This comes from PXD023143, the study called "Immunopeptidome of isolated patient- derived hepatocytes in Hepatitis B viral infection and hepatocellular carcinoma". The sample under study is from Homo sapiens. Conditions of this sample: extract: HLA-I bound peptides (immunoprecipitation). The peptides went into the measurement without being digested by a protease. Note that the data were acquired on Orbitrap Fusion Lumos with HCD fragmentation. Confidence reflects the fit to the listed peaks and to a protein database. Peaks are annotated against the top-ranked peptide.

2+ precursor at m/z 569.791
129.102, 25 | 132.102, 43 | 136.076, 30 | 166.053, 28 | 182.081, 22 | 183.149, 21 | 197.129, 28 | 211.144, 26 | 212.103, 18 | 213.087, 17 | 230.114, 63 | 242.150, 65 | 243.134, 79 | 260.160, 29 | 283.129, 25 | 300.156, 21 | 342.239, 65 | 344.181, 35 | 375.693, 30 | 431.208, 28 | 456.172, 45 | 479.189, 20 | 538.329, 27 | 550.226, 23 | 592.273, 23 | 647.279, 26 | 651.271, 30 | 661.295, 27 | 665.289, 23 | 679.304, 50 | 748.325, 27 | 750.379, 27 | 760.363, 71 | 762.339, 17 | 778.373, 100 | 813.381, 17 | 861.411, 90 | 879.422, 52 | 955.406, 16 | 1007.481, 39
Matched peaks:
132.10 y1+
183.15 a2+
211.14 b2+
212.10 internal TQ-H2O
230.11 internal TQ
242.15 y2-H2O+
243.13 y2-NH3+
260.16 y2+
344.18 y3-NH3+
431.21 b8-H2O++
479.19 internal PHDE
592.27 b5+
661.30 b6-H2O+
665.29 internal PHDESV
679.30 b6+
750.38 a7+
760.36 b7-H2O+
778.37 b7+
861.41 b8-H2O+
879.42 b8+
1007.48 b9+
Suggested sequence: LPHDESVTQL [secure]
Share of listed intensity explained: 64% | Organism: Homo sapiens | Residues whose order the peaks leave open: L1-P2, H3-E5